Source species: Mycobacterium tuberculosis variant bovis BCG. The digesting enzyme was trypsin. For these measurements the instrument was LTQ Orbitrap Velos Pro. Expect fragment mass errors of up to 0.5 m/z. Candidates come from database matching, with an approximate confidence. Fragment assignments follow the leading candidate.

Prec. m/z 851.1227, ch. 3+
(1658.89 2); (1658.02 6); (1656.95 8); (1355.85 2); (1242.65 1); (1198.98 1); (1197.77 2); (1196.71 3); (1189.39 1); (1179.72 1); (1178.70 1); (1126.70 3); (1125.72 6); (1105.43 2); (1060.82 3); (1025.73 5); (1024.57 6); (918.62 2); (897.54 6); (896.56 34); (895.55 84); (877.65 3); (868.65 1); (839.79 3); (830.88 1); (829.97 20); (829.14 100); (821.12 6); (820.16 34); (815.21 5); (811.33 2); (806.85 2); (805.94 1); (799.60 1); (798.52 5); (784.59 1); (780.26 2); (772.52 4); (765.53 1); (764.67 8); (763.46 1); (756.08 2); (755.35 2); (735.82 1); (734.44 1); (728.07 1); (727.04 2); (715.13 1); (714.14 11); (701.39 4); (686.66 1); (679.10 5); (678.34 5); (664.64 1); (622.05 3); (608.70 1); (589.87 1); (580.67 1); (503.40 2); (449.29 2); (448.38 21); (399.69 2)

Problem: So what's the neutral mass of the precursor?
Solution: The m/z less the proton mass (1.00728), all multiplied by 3, is 2550.346 Da.

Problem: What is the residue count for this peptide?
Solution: Length: 24 residues.

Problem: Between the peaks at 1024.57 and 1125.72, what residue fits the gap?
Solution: Observed 101.15, residue mass 101.05, matched to threonine (T).

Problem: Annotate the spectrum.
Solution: b15^2 (829.14); y9 (895.55); b15-H2O^2 (820.16); y9 iso1 (896.56); y9^2 (448.38); b13^2 (714.14); b15 (1656.95); b14^2 (764.67); y11 (1125.72); b15 iso1 (1658.02); y10 (1024.57); y8 (798.52); b12^2 (678.34); y10 iso1 (1025.73); y7 (701.39); y11 iso1 (1126.70); y12 (1196.71); b11^2 (622.05); b20^2 (1060.82); y12 iso1 (1197.77); y8 iso1 (799.60); b5 (734.44)

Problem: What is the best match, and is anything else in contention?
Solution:
  WRPMYLAGPGLLATEPPPTAGSIR, very high, 99%

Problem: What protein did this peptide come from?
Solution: Hydrolase (cocE_1, A0A045ISS9), residues 365 to 388 (other genes whose proteins hold it: 1).

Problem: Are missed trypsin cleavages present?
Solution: No missed sites.